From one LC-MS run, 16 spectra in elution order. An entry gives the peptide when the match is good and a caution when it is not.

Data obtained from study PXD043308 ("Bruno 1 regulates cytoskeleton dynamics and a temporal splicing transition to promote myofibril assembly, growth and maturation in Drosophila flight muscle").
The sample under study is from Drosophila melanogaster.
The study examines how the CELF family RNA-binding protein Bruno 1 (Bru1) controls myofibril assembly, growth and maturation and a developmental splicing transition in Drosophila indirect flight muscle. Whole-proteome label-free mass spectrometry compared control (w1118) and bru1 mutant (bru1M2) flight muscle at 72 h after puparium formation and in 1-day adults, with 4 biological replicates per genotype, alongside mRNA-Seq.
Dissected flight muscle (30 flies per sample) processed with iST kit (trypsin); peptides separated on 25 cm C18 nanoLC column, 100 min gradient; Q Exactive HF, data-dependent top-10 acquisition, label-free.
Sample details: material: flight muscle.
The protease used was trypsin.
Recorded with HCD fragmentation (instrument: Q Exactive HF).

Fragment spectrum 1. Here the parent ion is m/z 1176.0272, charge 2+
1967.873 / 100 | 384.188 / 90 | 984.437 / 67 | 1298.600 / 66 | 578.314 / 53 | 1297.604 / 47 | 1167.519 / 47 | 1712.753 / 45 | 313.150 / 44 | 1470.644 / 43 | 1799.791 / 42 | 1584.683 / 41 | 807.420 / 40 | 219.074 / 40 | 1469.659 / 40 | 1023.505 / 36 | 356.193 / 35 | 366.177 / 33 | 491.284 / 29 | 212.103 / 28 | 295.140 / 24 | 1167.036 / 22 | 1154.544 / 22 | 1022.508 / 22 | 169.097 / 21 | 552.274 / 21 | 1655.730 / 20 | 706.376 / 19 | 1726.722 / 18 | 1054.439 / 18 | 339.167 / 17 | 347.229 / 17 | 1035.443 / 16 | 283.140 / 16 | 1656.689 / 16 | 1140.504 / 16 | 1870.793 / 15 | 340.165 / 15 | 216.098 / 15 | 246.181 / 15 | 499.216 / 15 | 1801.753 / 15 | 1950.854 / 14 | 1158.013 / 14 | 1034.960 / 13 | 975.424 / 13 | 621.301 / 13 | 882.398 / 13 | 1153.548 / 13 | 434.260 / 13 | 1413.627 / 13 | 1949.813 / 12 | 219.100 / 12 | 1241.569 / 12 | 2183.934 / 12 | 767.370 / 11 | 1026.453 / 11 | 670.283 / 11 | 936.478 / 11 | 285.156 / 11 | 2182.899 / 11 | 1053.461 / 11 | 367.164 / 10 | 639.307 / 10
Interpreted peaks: 169.097 b2, 212.103 int PN, 216.098 int NT, 246.181 y2, 283.140 b3, 295.140 int PNT-H2O, 313.150 int PNT, 347.229 y3, 356.193 a4, 366.177 b4-H2O, 367.164 b4-NH3, 384.188 b4, 434.260 y4, 491.284 y5, 552.274 b6, 578.314 y6, 621.301 b7-H2O, 639.307 b7, 706.376 y7, 767.370 b9, 807.420 y8, 936.478 y9, 975.424 y21-H2O++, 984.437 y21++, 1023.505 y10, 1026.453 y22-NH3++, 1034.960 y22++, 1035.443 b12-H2O, 1053.461 b12, 1140.504 y24++, 1154.544 y11, 1167.036 precursor-H2O++, 1167.519 precursor-NH3++, 1241.569 y12, 1298.600 y13, 1413.627 y14, 1470.644 y15, 1584.683 y16, 1655.730 y17, 1712.753 y18, 1799.791 y19, 1870.793 y20, 1950.854 y21-NH3, 1967.873 y21
Match: APNTPASGANGDGSMSQ[+0.9840]TQSGSTVK
Reliability: moderate
Next best: APNTPASGAN[+0.9840]GDGSMSQTQSGSTVK, very low

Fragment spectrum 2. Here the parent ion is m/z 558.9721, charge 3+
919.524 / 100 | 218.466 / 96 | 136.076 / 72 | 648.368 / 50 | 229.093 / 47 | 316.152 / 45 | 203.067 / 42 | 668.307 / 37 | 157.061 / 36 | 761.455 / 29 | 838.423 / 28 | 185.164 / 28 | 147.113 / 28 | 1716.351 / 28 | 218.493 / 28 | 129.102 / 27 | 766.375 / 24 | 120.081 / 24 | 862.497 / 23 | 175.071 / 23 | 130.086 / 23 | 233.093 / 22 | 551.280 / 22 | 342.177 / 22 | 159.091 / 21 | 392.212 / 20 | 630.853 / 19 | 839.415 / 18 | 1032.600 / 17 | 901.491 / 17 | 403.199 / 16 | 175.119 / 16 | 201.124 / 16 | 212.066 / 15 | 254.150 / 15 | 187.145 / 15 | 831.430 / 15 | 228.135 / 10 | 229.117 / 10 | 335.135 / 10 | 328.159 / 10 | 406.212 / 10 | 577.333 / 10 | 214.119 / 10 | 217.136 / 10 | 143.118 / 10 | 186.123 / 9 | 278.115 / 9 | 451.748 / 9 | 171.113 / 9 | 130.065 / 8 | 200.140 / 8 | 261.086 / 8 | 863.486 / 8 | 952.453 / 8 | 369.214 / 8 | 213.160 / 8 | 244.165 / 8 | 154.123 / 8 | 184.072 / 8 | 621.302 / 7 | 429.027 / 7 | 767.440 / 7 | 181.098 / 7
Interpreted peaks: 129.102 y1-H2O, 130.086 y1-NH3, 147.113 y1, 175.071 a2, 203.067 b2, 316.152 b3, 342.177 int NNL, 392.212 y4, 451.748 y9-NH3++, 577.333 y5, 630.853 y12++, 648.368 y6, 761.455 y7, 862.497 y8, 919.524 y9, 1032.600 y10
Match: SDLVNNLGTIAK[+57.0215]SGTK
Reliability: high

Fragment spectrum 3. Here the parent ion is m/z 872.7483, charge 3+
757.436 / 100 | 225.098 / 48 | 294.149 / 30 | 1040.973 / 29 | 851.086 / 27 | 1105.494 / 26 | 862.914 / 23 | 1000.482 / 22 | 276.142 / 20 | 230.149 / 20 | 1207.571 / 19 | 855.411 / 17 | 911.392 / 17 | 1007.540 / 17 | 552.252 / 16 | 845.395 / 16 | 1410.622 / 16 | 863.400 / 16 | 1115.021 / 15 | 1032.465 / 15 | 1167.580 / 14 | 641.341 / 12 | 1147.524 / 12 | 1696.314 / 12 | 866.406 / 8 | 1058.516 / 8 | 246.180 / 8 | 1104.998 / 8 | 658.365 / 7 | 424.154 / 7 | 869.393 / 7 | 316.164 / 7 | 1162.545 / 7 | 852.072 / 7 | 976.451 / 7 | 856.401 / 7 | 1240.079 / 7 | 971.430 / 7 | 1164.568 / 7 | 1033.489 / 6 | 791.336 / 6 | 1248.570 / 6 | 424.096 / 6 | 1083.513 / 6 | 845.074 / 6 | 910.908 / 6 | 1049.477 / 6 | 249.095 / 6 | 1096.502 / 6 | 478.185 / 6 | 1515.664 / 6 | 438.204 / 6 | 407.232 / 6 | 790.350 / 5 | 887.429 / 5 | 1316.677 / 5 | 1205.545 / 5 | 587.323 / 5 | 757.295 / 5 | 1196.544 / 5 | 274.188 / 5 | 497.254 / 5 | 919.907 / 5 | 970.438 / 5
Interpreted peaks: 225.098 b2, 230.149 y2-CH4SO, 294.149 y2, 407.232 y3, 552.252 b5, 866.406 precursor-H2O+++, 869.393 b14++, 910.908 b15-H2O++, 911.392 b15-NH3++, 919.907 b15++, 976.451 b16++, 1032.465 b17-NH3++, 1040.973 b17++, 1104.998 b18++, 1105.494 b18++ 13C
Match: HSVNNPYSQFRDEYTLEQIM[+15.9949]K picked at isotope +1
Reliability: high

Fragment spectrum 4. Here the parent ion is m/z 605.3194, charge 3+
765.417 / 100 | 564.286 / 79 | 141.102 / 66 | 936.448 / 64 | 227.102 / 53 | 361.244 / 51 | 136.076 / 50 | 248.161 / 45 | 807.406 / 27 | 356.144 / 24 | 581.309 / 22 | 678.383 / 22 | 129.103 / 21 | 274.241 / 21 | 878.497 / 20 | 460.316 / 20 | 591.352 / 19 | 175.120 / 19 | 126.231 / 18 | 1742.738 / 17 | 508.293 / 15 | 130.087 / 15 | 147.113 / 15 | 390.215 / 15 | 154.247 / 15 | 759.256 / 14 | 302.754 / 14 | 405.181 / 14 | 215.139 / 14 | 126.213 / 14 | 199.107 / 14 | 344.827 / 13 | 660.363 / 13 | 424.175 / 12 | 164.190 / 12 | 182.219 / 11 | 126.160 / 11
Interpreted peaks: 129.103 y1-H2O, 130.087 y1-NH3, 147.113 y1, 199.107 int PE-CO, 215.139 int LT, 227.102 int PE, 248.161 y2, 356.144 int PEE, 361.244 y3, 405.181 int SSMV, 460.316 y4, 564.286 b4-NH3, 581.309 b4, 591.352 y5, 678.383 y6, 765.417 y7, 807.406 b6, 878.497 y8, 936.448 b7
Match: K[+57.0215]TFFPEEISSMVLTK
Reliability: low
Next best: [+57.0215]-KTFFPEEISSMVLTK, very low

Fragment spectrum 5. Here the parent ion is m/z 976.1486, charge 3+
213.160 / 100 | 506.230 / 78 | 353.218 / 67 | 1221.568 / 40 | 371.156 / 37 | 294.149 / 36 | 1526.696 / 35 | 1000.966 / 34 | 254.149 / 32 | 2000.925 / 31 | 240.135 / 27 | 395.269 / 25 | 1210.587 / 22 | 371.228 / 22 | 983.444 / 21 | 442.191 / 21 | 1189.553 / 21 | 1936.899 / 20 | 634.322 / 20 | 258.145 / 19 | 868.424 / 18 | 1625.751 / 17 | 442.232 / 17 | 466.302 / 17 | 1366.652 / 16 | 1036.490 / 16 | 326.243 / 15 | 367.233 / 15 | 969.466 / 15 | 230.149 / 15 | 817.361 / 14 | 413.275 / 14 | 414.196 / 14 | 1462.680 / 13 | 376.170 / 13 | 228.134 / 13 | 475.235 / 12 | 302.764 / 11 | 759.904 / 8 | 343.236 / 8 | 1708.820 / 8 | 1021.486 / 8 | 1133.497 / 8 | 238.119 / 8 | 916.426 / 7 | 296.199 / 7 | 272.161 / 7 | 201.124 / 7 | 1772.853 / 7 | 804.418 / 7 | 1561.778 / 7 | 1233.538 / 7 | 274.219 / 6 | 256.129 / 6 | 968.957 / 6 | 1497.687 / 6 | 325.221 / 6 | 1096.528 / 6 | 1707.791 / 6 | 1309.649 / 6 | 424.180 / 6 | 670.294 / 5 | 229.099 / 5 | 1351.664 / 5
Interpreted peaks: 201.124 int IS, 213.160 b2, 228.134 int NL, 229.099 int PM, 230.149 y2-CH4SO, 238.119 int SAP-H2O, 254.149 int ISA-H2O, 256.129 int SAP, 272.161 int ISA, 294.149 y2, 326.243 b3, 371.156 int PSAD, 376.170 int PMF, 395.269 b4-H2O, 413.275 b4, 414.196 int NLDA, 442.191 int PSADA, 442.232 y4-CH4SO, 466.302 b5-H2O, 475.235 int PMFV, 506.230 y4, 634.322 y5, 868.424 y7, 983.444 y8, 1000.966 y17++, 1036.490 y18++, 1096.528 y9, 1189.553 y22-CH4SO++, 1210.587 y10, 1221.568 y22++, 1309.649 y11, 1366.652 y12, 1526.696 y13, 1625.751 y14, 1772.853 y15, 2000.925 y17
Match: VIISAPSADAPMFVC[+57.0215]GVNLDAYKPDM[+15.9949]K picked at isotope +1
Reliability: very high

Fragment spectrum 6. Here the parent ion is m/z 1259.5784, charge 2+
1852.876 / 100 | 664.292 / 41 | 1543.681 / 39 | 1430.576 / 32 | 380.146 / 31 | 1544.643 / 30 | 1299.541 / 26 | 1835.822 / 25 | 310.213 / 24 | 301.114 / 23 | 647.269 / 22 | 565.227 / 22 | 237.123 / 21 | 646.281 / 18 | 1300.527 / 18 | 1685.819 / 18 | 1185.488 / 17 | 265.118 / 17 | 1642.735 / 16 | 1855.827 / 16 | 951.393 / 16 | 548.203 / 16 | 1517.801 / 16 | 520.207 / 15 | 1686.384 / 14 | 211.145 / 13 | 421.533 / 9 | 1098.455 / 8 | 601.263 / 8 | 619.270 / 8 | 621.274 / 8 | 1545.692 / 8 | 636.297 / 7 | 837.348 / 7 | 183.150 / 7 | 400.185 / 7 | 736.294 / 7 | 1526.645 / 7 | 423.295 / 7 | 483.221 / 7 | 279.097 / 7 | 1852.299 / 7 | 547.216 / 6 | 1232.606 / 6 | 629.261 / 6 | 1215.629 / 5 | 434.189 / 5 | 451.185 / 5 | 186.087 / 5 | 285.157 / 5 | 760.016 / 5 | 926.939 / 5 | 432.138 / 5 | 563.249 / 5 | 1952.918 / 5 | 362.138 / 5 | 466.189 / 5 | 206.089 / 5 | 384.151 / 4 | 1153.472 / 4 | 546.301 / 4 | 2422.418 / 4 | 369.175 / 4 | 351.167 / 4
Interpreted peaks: 183.150 int PL-CO, 186.087 int AN, 211.145 int PL, 237.123 a2, 265.118 b2, 279.097 int YD, 285.157 int ANV, 301.114 int DAN, 310.213 int VPL, 362.138 b3-H2O, 380.146 b3, 400.185 int DANV, 423.295 int PLVL, 451.185 b4, 547.216 b5-H2O, 548.203 b5-NH3, 565.227 b5, 621.274 y5, 636.297 a6, 646.281 b6-H2O, 647.269 b6-NH3, 664.292 b6, 736.294 y6, 837.348 y7, 926.939 y16++, 951.393 y8, 1098.455 y9, 1185.488 y10, 1299.541 y11, 1430.576 y12, 1526.645 y13-NH3, 1543.681 y13, 1642.735 y14, 1835.822 y16-NH3, 1852.876 y16
Match: TYDANVPLVLMNSFNTDEDTEK picked at isotope +2
Reliability: very high

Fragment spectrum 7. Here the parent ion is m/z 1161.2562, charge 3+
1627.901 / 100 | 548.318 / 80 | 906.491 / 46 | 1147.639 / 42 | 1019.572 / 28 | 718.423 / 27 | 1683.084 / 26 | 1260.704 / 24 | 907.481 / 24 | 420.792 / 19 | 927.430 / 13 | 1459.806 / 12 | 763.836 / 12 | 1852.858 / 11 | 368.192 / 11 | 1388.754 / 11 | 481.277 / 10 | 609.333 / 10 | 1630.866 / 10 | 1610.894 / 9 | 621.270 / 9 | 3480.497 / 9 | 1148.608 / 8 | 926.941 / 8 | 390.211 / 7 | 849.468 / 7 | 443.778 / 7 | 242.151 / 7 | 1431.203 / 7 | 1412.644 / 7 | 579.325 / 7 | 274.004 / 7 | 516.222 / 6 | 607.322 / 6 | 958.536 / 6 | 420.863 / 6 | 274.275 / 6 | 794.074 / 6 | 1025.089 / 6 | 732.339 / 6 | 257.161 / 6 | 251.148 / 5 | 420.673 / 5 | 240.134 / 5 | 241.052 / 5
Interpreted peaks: 240.134 int PAA, 242.151 b2, 368.192 int PAAQ, 481.277 int PAAQL, 548.318 y4, 579.325 a5, 607.322 b5, 609.333 int PAAQLQ, 621.270 b10++, 718.423 y6, 763.836 b13++, 849.468 y7, 906.491 y8, 926.941 b16++, 1019.572 y9, 1147.639 y10, 1260.704 y11, 1459.806 y13, 1610.894 y15-NH3, 1627.901 y15, 1852.858 b16
Match: LQVEHPC[+57.0215]TEM[+15.9949]VADVNLPAAQLQIGMGIPLYR picked at isotope +2
Reliability: high

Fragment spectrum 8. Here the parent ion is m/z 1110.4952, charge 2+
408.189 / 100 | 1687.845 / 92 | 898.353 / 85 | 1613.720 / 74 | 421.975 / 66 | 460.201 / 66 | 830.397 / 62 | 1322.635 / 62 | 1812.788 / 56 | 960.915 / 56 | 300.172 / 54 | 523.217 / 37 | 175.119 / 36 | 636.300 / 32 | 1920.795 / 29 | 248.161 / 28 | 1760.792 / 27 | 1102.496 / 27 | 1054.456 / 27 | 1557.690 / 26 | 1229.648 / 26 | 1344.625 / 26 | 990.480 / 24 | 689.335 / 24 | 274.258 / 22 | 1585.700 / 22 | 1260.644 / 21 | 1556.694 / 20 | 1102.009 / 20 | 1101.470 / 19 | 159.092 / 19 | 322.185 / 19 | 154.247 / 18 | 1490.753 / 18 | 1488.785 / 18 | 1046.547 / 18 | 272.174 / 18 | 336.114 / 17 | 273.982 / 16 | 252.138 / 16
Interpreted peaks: 159.092 W immonium, 248.161 y2, 272.174 a2, 300.172 b2, 408.189 y3, 460.201 b3, 523.217 y4, 636.300 y5, 898.353 b7, 960.915 y17++, 1322.635 y12, 1556.694 y14, 1557.690 y14 13C, 1613.720 y15, 1760.792 y16, 1812.788 b16, 1920.795 y17
Match: IWC[+57.0215]FGPDGTGPNFILDC[+57.0215]TK and a sodium ion in place of a proton (+21.982 Da), position not fixed by the fragments
Reliability: high

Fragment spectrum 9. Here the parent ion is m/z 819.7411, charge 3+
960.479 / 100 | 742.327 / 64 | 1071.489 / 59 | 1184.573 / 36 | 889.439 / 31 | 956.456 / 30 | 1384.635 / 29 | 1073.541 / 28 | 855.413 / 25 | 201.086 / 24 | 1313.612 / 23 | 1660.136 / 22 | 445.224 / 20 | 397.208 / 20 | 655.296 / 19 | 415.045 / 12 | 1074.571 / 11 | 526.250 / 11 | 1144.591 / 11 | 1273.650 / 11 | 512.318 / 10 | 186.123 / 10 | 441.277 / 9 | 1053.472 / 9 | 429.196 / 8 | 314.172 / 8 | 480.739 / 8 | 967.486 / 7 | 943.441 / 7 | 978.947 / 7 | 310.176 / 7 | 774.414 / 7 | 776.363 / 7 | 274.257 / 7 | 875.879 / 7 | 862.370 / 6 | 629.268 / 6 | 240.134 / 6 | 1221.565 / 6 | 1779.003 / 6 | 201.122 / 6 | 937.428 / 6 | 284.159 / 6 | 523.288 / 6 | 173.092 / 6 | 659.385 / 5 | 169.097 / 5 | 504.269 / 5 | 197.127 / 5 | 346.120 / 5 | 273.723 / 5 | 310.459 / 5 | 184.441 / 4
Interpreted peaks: 173.092 int AE-CO, 201.086 int AE, 201.122 int LS, 310.176 y2, 314.172 int IAE, 397.208 y3, 429.196 int AELD, 441.277 b4, 445.224 b8++, 480.739 b9++, 512.318 b5, 526.250 y4, 655.296 y5, 659.385 b6, 742.327 y6, 774.414 b7, 776.363 y14-NH3++, 855.413 y7, 889.439 b8, 943.441 b9-NH3, 956.456 y8, 960.479 b9, 1053.472 y9-H2O, 1071.489 y9, 1144.591 b11, 1184.573 y10, 1273.650 b12, 1313.612 y11, 1384.635 y12
Match: LAK[+57.0215]AAFDDAIAELDTLSEESYK
Reliability: low
Next best: [+57.0215]-LAKAAFDDAIAELDTLSEESYK, very low

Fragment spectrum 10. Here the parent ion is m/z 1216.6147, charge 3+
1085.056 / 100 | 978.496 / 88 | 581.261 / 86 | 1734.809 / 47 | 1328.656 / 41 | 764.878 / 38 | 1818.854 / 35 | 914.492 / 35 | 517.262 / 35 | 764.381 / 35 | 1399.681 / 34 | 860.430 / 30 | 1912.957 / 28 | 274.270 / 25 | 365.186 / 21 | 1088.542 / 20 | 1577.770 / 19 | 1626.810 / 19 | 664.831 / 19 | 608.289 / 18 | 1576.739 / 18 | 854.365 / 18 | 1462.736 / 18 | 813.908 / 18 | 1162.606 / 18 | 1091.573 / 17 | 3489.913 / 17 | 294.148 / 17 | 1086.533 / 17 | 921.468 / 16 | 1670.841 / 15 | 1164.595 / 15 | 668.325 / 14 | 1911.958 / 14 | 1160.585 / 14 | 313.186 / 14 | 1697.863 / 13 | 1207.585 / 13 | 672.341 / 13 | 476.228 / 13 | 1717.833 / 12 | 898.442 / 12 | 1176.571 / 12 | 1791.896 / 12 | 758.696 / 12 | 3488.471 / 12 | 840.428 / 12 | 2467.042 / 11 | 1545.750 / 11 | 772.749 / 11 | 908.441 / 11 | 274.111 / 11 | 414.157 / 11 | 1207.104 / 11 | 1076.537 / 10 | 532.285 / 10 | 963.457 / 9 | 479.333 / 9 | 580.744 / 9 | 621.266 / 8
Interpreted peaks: 294.148 y2, 313.186 int IAQ, 365.186 y3, 476.228 b4, 517.262 y5-CH4SO, 581.261 y5, 608.289 b11++, 664.831 b12++, 668.325 int PEEIAQ, 672.341 b6, 764.381 b14++, 764.878 b14++ 13C, 813.908 b15++, 840.428 b16-H2O++, 860.430 b8, 914.492 y9-CH4SO, 921.468 y8, 978.496 y9, 1086.533 b10, 1091.573 y10, 1162.606 y11, 1207.104 y24-H2O++, 1328.656 b12, 1399.681 b13, 1462.736 y14, 1576.739 y15, 1626.810 b15, 1670.841 y17-CH4SO, 1697.863 b16, 1717.833 y17-NH3, 1734.809 y17, 1911.958 b18, 1912.957 b18 13C
Match: TMSRPVSTPEEIAQVATISANGDQAIGNLISEAM[+15.9949]K picked at isotope +2
Reliability: high

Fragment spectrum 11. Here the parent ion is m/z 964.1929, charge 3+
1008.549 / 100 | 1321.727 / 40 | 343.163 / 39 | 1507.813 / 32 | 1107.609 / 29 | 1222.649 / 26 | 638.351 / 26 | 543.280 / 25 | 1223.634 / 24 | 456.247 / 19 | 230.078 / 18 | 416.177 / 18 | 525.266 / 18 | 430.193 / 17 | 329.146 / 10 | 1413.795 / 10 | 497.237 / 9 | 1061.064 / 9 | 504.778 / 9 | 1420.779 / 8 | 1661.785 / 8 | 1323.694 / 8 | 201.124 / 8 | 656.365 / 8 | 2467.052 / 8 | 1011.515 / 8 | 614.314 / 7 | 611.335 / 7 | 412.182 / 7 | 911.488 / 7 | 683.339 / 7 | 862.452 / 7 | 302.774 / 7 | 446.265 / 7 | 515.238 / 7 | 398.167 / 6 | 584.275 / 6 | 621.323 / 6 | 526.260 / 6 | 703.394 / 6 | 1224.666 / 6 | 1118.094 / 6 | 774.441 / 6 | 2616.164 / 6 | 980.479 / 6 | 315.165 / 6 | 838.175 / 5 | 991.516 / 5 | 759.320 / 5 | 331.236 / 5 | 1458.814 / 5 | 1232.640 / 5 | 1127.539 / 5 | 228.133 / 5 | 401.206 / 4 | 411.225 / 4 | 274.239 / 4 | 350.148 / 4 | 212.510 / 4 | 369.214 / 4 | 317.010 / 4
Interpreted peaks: 201.124 b2, 228.133 int IN, 230.078 int ND, 315.165 int SIN, 329.146 int VND, 331.236 y3, 343.163 int IND, 401.206 int DVSV, 411.225 b4-NH3, 416.177 int SVND, 430.193 int SIND, 446.265 y4, 456.247 y9++, 504.778 y10++, 525.266 b5-H2O, 526.260 b5-NH3, 543.280 b5, 638.351 b6-H2O, 656.365 b6, 703.394 y7, 774.441 y8, 911.488 y9, 991.516 y10-NH3, 1008.549 y10, 1011.515 y20++, 1061.064 y21++, 1107.609 y11, 1222.649 y12, 1321.727 y13, 1420.779 y14, 1507.813 y15
Match: LSINDIIVSVNDVSVVDVPHASAVDALK picked at isotope +1
Reliability: very high

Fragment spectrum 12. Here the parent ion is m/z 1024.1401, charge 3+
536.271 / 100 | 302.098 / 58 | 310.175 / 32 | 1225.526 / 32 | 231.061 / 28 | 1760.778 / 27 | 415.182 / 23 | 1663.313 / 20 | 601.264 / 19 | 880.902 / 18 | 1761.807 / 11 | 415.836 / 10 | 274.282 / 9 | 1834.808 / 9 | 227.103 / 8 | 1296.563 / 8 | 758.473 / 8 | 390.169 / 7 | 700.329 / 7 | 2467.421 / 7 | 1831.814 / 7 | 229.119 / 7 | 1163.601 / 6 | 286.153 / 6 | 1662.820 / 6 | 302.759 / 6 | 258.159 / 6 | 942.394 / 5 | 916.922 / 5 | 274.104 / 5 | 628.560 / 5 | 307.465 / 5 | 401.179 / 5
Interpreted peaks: 227.103 int PE, 229.119 int VE, 231.061 b2, 258.159 int WV-CO, 274.104 a3, 286.153 int WV, 302.098 b3, 310.175 y2, 390.169 int PEY, 415.182 b4, 536.271 y4, 601.264 b5, 700.329 b6, 880.902 y14++, 1760.778 y14, 1831.814 y15
Match: DDAIWVVEFYAPWC[+57.0215]GHC[+57.0215]QSLVPEYK picked at isotope +1
Reliability: high

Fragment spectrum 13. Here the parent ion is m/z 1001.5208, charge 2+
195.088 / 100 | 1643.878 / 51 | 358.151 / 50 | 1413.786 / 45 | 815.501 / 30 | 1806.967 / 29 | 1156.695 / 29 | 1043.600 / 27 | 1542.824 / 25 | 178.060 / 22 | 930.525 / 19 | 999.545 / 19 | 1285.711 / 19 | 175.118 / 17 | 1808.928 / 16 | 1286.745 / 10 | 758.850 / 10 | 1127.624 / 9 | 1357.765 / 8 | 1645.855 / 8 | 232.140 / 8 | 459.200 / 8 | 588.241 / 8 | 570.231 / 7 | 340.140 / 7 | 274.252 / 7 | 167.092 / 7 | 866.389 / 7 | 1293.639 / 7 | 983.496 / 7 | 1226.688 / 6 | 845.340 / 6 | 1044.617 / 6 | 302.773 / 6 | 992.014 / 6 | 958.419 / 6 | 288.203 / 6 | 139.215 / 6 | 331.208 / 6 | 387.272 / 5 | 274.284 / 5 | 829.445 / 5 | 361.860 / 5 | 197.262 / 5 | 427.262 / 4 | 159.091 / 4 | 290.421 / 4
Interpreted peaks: 167.092 a2, 175.118 y1, 195.088 b2, 288.203 y2, 340.140 b3-H2O, 358.151 b3, 387.272 y3, 459.200 b4, 570.231 b5-H2O, 588.241 b5, 815.501 y7, 845.340 b8, 930.525 y8, 958.419 b9, 992.014 precursor-H2O++, 1043.600 y9, 1156.695 y10, 1285.711 y11, 1413.786 y13, 1542.824 y14, 1643.878 y15, 1806.967 y16, 1808.928 b17-H2O
Match: GHYTEGAELIDSVLEVLR picked at isotope +1
Reliability: very high

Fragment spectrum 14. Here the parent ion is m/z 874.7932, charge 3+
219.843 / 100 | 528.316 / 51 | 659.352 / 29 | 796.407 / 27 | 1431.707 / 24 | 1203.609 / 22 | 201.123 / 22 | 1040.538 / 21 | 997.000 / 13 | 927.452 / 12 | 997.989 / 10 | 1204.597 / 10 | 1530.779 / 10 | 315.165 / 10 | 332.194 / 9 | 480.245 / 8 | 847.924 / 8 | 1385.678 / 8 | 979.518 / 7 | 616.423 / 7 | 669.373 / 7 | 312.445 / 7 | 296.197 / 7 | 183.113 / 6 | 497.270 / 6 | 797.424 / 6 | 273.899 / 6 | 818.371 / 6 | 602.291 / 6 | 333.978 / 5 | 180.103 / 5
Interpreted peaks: 183.113 b2-H2O, 201.123 b2, 296.197 b3-H2O, 315.165 y3-NH3, 332.194 y3, 497.270 b5-H2O, 528.316 y5, 659.352 y6, 796.407 y7, 927.452 y8, 997.000 y17++, 1040.538 y9, 1203.609 y10, 1431.707 y12, 1530.779 y13
Match: LSLSNLGLEYVDLYLMHMPVGQK picked at isotope +2
Reliability: very high

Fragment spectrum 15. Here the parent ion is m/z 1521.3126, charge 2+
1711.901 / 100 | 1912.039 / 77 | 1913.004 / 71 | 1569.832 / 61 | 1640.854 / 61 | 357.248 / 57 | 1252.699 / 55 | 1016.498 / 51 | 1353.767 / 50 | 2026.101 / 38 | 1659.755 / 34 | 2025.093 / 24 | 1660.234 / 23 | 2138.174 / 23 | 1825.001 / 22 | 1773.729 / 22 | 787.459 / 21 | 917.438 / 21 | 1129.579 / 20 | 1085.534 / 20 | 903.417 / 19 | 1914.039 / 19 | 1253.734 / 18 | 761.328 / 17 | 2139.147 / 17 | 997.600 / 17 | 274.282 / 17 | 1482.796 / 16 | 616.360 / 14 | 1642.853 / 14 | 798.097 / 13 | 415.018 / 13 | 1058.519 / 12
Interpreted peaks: 357.248 y3, 787.459 y7, 903.417 b8, 997.600 y9, 1016.498 b9, 1129.579 b10, 1252.699 y12, 1353.767 y13, 1482.796 y14, 1569.832 y15, 1640.854 y16, 1711.901 y17, 1825.001 y18, 1912.039 y19, 2025.093 y20, 2026.101 y20 13C, 2138.174 y21
Match: VDGDFQQLLLSIAASETGPTPITDLTPLK picked at isotope +1
Reliability: high

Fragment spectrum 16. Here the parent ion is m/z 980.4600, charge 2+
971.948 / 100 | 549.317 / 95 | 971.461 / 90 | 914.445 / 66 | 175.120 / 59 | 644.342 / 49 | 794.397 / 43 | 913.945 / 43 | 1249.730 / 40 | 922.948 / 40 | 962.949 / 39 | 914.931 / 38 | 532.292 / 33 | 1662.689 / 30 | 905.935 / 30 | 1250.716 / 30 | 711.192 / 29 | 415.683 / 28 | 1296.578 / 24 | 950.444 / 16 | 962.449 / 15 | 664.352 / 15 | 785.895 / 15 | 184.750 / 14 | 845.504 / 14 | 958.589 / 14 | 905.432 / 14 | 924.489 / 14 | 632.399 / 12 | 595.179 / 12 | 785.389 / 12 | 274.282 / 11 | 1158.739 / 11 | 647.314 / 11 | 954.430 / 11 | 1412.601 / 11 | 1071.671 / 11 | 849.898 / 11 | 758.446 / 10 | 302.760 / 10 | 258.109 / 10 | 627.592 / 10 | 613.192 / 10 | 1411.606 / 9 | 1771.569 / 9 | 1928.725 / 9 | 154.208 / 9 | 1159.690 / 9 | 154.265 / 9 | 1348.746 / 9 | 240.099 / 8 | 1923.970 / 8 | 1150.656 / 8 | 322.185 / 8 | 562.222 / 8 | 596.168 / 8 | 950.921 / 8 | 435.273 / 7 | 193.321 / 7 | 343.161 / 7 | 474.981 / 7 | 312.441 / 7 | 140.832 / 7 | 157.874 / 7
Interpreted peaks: nothing assigned
Match: unassigned